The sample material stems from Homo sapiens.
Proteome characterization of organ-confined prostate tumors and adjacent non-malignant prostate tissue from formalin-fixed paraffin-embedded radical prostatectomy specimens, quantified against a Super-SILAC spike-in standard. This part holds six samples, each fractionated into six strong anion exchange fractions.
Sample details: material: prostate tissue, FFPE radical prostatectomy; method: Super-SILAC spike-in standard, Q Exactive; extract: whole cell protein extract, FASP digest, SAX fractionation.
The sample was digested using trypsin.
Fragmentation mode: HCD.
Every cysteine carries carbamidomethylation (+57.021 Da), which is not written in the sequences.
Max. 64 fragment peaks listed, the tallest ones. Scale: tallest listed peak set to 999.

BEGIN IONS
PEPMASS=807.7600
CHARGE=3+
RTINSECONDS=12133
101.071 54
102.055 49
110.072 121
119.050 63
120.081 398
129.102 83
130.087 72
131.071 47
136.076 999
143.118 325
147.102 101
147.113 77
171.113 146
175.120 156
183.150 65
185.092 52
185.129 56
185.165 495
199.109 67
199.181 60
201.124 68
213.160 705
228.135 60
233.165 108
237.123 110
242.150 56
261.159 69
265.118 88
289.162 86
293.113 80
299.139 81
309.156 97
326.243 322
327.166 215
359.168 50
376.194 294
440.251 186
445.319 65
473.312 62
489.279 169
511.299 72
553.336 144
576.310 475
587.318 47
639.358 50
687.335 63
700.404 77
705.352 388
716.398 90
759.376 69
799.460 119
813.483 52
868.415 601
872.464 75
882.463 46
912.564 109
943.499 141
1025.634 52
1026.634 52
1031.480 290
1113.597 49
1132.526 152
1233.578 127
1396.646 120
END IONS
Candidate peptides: {"LVLFPTQILYTTYYESISNR": 0.99}
Elemental formula: C114H173N25O33 | Calculated mass: 2420.2628 Da | Precursor error: -1.9 ppm | Matched intensity: 79% | Observed mass: 2420.258 Da
Ions assigned:
mz,ion
101.07,imm Q
102.06,imm E
120.08,imm F
136.08,imm Y
171.11,PT-CO internal
175.12,y1
185.17,a2
199.11,PT internal
201.12,SI internal
213.16,b2
233.17,LF-CO internal
237.12,YT-CO internal
242.15,QI internal
261.16,LF internal
265.12,YT internal
289.16,y2
293.11,YE internal
309.16,PTQ-H2O internal
326.24,b3
327.17,PTQ internal
359.17,y3-NH3
376.19,y3
440.25,PTQI internal
445.32,a4
473.31,b4
489.28,y4
553.34,PTQIL internal
576.31,y5
687.34,y6-H2O
705.35,y6
716.40,PTQILY internal
868.42,y7
912.56,b8
1025.63,b9
1026.63,b9 iso1
1031.48,y8
1132.53,y9
1233.58,y10
1396.65,y11